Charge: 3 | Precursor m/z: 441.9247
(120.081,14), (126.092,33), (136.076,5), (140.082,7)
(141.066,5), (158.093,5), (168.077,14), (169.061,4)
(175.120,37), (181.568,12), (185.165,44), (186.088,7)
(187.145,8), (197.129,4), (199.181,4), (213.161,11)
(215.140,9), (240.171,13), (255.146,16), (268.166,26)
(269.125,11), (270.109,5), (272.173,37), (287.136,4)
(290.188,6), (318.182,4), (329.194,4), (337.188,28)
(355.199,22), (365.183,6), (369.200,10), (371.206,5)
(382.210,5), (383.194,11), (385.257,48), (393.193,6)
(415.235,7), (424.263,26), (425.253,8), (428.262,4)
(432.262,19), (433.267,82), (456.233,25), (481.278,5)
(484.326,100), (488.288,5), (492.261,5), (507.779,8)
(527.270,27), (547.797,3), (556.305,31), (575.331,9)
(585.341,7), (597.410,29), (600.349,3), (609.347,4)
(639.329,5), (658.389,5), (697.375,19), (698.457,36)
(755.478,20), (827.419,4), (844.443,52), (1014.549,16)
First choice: VLPK(ac)FK(ac)ASGHR
Confidence in the match: 90%
Modified residues: acetylation on K4 and acetylation on K6; Chemical formula: C61H98N18O15; Theoretical neutral mass: 1322.7459 Da; Error: +4.8 ppm; Matched intensity: 35%; Backbone bonds with an ion: 8 of 10; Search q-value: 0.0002; Protein match: Nuclear protein STH1/NPS1 (STH1, P32597); Organism: Saccharomyces cerevisiae; Measured neutral mass: 1322.752 Da; Order not shown by the fragments: V1-L2, G9-H10
Matched peaks:
175.12 → y1 +R
369.20 → y3 +GH
456.23 → y4 +S
527.27 → y5 +A
697.38 → y6 +K(ac)
844.44 → y7 +F
1014.55 → y8 +K(ac)
507.78 → y8^2
556.31 → y9^2 +P
371.21 → y9^3
213.16 → b2 +VL
575.33 → b10^2
158.09 → y1-NH3
827.42 → y7-NH3
547.80 → y9-NH3^2
185.17 → a2
415.24 → internal PK(ac)F
488.29 → internal K(ac)FK(ac)
585.34 → internal PK(ac)FK(ac)
120.08 → imm F
126.09 → imm K(ac)-NH3

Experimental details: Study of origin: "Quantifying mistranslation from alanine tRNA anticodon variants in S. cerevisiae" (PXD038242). The sample comes from Saccharomyces cerevisiae. Recorded for this sample: material: cells; medium: medium lacking leucine and uracil. Enzyme: trypsin. Fragmentation by HCD; spectra measured on Orbitrap Eclipse.